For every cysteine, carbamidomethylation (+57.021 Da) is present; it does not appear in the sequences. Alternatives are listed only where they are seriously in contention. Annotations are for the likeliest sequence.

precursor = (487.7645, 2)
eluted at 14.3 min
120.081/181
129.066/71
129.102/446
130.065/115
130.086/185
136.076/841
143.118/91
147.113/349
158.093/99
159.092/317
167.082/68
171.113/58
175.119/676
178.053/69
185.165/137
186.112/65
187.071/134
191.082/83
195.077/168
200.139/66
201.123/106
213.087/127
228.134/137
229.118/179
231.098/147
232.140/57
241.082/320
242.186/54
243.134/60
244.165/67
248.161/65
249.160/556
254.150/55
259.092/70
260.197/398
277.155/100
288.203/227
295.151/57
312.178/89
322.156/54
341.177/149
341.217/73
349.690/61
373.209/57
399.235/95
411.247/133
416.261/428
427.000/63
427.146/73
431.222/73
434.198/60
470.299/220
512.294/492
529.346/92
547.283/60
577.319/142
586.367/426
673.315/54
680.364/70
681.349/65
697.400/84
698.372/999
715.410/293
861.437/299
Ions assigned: 175.119 [y1]; 312.178 [y2]; 411.247 [y3]; 512.294 [y4]; 698.372 [y5]; 349.690 [y5(2+)]; 861.437 [y6]; 431.222 [y6(2+)]; 277.155 [b2]; 158.093 [y1-NH3]; 295.151 [y2-NH3]; 680.364 [y5-H2O]; 681.349 [y5-NH3]; 341.177 [y5-NH3(2+)]; 249.160 [a2]; 201.123 [internal-TV]; 136.076 [imm(Y)]; 159.092 [imm(W)]
Peptide candidates: {"IYWTVHR": "99%"}
Chemical formula: C47H67N13O10 | Precursor mass error: +1.1 ppm | Explained intensity: 44% | Backbone bonds with an ion: 6 of 6 | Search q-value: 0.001 | Observed mass: 973.514 Da

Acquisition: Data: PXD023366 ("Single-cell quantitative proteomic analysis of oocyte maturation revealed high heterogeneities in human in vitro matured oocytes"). This sample is of Homo sapiens origin. Sample details: material: oocyte (single cell); time: metaphase II; treatment: in vitro maturation. Proteolytic enzyme: trypsin. Instrument: Q Exactive HF, HCD.